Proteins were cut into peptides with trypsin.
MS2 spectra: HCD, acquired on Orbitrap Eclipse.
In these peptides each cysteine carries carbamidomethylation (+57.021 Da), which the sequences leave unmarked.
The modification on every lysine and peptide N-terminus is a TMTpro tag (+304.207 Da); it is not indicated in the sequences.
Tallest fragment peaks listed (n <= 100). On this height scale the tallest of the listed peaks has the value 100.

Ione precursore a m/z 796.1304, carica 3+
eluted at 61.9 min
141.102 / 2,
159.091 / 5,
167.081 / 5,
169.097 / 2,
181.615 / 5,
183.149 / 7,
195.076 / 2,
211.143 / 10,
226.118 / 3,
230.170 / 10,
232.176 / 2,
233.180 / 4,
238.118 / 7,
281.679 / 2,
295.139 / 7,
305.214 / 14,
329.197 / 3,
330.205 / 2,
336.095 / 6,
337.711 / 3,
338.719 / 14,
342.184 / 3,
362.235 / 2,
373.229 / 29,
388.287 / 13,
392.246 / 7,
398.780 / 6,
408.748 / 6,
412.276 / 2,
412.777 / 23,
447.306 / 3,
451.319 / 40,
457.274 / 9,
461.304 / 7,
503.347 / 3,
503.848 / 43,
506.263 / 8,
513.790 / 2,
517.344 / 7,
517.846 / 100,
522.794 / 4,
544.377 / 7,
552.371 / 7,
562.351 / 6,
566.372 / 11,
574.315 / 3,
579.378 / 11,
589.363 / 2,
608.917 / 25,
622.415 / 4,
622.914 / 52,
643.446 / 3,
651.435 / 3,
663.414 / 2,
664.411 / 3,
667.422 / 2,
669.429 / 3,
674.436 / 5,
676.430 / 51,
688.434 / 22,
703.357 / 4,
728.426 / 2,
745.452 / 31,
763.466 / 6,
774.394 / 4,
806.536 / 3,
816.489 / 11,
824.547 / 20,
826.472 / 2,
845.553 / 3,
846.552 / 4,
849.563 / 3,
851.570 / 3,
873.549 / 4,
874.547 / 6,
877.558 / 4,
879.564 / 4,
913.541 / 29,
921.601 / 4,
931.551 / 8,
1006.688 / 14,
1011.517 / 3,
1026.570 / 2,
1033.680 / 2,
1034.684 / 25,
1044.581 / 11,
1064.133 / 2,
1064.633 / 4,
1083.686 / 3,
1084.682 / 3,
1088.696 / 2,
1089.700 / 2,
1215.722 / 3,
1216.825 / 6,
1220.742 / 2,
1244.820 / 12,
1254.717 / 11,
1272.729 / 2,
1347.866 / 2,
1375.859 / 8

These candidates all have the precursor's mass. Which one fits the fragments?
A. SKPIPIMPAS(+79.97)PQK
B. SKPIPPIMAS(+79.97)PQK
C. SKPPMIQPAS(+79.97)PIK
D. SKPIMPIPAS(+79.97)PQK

A, peptide SKPIPIMPAS(+79.97)PQK. Count of matched b and y ions: 18 for A, 12 for B, 6 for C and 15 for D.

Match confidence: 99%
Peak annotations: int(PA-CO) = 141.10, int(PA) = 169.10, int(PI-CO) = 183.15, int(PI) = 211.14, int(PQ) = 226.12, y2-NH3++ = 281.68, cleaved tag = 305.21, y3-NH3++ = 330.21, int(PAS(+79.97)) = 336.10, y3++ = 338.72, int(PIM) = 342.18, y4-H3PO4++ = 373.23, b1 = 392.25, y5-H3PO4++ = 408.75, b2++ = 412.78, y1 = 451.32, y6-H3PO4++ = 457.27, b3++ = 461.30, y6++ = 506.26, b4++ = 517.85, y7-H3PO4++ = 522.79, y2-NH3 = 562.35, b5++ = 566.37, y2 = 579.38, b6++ = 622.91, int(KPI) = 643.45, y3 = 676.43, b7++ = 688.43, y4-H3PO4 = 745.45, prec-H3PO4+++ = 763.47, b2-H2O = 806.54, y5-H3PO4 = 816.49, b2 = 824.55, y6-H3PO4 = 913.54, b3 = 921.60, a4 = 1006.69, y6 = 1011.52, b4 = 1034.68, y7-H3PO4 = 1044.58, a6 = 1216.83, b6 = 1244.82, y9-H3PO4 = 1254.72, a7 = 1347.87, b7 = 1375.86